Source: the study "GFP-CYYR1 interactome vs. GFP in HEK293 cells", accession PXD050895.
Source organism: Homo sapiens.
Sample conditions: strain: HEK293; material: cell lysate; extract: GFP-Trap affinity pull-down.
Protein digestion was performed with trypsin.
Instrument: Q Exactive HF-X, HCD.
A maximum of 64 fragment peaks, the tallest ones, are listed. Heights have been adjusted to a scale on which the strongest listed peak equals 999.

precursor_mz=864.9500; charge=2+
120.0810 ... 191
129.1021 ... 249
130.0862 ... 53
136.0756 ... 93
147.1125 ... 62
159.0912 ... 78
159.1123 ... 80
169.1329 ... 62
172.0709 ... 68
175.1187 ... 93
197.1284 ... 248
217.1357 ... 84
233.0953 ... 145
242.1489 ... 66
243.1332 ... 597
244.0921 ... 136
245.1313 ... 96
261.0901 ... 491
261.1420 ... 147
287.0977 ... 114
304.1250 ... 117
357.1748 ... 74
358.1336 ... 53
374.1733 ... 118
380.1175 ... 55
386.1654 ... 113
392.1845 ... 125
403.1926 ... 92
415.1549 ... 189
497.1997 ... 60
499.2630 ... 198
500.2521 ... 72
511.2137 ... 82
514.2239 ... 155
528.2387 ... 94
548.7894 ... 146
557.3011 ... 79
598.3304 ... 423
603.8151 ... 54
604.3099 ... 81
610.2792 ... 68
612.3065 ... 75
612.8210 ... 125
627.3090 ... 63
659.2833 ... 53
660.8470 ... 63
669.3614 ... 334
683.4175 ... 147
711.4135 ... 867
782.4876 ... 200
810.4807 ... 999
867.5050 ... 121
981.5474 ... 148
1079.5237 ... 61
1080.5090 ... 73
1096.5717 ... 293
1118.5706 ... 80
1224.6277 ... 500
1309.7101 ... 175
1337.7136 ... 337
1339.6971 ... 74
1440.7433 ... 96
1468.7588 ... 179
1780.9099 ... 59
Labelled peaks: 172.07 is internal-GN, 217.14 is internal-LM-CO, 233.10 is internal-ME-CO, 242.15 is internal-QL, 243.13 is y(2)-H2O, 244.09 is internal-NE, 245.13 is internal-LM, 261.09 is internal-ME, 261.14 is y(2), 287.10 is internal-GND, 357.17 is internal-DQL, 358.13 is internal-NDQ, 374.17 is y(3)-H2O, 386.17 is internal-VGND, 392.18 is y(3), 415.15 is internal-GNDQ, 499.26 is b(4), 548.79 is b(10)++, 598.33 is b(5), 603.82 is b(11)-H2O++, 604.31 is b(11)-NH3++, 612.82 is b(11)++, 660.85 is b(12)-NH3++, 669.36 is b(12)++, 683.42 is a(6), 711.41 is b(6), 782.49 is a(7), 810.48 is b(7), 867.51 is b(8), 981.55 is b(9), 1096.57 is b(10), 1224.63 is b(11), 1337.71 is b(12), 1468.76 is b(13)
Proposed peptides:
1. RVNEVIVGNDQLMEI | 0.99
Monoisotopic mass: 1727.8876 Da | Mass error: -1.3 ppm | Matched intensity: 73% | Backbone bonds with an ion: 10 of 14 | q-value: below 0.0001 | Protein match: Translation initiation factor eIF2B subunit gamma (EIF2B3, Q9NR50) | Location: 438-452 | Taxon: Homo sapiens | Neutral mass: 1727.885 Da